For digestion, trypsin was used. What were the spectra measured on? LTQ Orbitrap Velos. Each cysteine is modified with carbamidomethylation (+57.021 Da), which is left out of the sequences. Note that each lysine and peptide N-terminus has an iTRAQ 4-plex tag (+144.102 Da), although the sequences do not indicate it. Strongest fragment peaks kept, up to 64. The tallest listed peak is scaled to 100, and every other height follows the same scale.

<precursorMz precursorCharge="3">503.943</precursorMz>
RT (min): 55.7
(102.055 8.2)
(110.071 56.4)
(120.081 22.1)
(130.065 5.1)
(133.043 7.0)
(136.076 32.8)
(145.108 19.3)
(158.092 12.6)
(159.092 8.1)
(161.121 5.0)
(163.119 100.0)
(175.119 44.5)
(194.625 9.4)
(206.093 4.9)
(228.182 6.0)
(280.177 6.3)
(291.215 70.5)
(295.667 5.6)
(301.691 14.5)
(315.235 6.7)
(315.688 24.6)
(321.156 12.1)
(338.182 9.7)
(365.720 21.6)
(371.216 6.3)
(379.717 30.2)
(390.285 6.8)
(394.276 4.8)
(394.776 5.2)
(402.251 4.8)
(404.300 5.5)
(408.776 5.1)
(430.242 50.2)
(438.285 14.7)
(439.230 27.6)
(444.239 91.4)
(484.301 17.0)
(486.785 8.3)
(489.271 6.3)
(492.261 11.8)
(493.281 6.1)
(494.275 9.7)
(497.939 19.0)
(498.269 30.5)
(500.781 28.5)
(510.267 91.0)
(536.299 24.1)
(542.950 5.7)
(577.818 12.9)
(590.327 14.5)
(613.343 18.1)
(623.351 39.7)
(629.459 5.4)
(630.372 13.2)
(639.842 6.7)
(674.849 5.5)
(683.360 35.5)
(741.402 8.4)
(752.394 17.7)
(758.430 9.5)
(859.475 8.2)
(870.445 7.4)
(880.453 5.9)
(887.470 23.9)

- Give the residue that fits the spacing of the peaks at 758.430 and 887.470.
  The observed gap, 129.040, agrees with the residue mass of glutamate (E), 129.043.

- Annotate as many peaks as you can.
  175.12 y(1); 338.18 y(2); 439.23 y(3); 510.27 y(4); 623.35 y(5); 752.39 y(6); 880.45 y(7); 639.84 y(10)²⁺; 194.63 b(2)²⁺; 630.37 b(4); 315.69 b(4)²⁺; 758.43 b(5); 379.72 b(5)²⁺; 887.47 b(6); 444.24 b(6)²⁺; 500.78 b(7)²⁺; 536.30 b(8)²⁺; 158.09 y(1)-NH3; 321.16 y(2)-NH3; 492.26 y(4)-H2O; 371.22 b(2)-NH3; 484.30 b(3)-NH3; 613.34 b(4)-NH3; 741.40 b(5)-NH3; 870.45 b(6)-NH3; 577.82 b(9)-H2O²⁺; 859.48 a(6); 497.94 p-H2O³⁺; 498.27 p-NH3³⁺; 102.06 immonium E; 136.08 immonium Y; 145.11 cleaved tag

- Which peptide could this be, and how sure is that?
  SRLEQEIATYR (high, 99%)

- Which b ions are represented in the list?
  b2, b4, b5, b6, b7 and b8.

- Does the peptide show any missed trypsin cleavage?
  It contains 1, located after R2.